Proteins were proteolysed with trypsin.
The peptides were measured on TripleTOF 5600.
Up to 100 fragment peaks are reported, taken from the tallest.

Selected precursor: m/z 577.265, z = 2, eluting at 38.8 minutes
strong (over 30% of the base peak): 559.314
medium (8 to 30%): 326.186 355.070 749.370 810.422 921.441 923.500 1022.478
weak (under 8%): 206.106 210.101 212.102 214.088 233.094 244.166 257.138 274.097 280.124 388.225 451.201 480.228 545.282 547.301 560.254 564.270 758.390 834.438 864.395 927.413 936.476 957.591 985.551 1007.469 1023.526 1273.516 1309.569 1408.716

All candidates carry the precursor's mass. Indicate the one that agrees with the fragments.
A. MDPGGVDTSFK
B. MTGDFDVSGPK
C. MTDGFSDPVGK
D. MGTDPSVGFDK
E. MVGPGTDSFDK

B, that is, MTGDFDVSGPK.

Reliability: 99%
Fragment annotation: b2 233.094, y2 244.166, y4 388.225, y7 749.370, y8 864.395, y9 921.441, y10 1022.478